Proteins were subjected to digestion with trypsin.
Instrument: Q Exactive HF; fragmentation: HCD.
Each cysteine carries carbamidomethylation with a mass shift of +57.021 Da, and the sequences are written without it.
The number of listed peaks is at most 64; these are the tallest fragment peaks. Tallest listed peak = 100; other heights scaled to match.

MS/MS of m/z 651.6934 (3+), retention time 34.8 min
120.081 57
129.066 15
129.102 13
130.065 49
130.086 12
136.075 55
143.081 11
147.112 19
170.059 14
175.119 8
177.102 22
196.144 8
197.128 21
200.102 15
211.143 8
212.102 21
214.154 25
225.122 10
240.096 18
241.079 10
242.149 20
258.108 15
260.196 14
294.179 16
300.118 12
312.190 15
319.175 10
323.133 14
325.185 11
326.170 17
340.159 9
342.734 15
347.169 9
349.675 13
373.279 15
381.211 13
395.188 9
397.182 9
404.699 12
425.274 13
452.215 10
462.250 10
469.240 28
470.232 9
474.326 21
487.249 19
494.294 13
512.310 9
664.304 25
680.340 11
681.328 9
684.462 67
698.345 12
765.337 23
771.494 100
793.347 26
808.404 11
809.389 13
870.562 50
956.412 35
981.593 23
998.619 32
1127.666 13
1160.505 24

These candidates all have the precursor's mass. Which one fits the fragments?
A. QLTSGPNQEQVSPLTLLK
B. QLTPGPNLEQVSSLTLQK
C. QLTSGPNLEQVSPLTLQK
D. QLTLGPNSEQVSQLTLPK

QLTSGPNQEQVSPLTLLK, listed as A.

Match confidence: 99%
Explained peaks:
* 129.102 = y1-H2O
* 130.086 = y1-NH3
* 147.112 = y1
* 211.143 = PL internal
* 212.102 = PN internal
* 214.154 = a2
* 225.122 = b2-NH3
* 240.096 = QE-H2O internal
* 242.149 = b2
* 258.108 = QE internal
* 260.196 = y2
* 294.179 = PLT-H2O internal
* 312.190 = PLT internal
* 325.185 = b3-H2O
* 326.170 = b3-NH3
* 340.159 = PNQ internal
* 342.734 = y6²⁺
* 373.279 = y3
* 397.182 = GPNQ internal
* 425.274 = PLTL internal
* 469.240 = b5-H2O
* 474.326 = y4
* 487.249 = b5
* 684.462 = y6
* 698.345 = b7
* 771.494 = y7
* 870.562 = y8
* 981.593 = y9-NH3
* 998.619 = y9
* 1127.666 = y10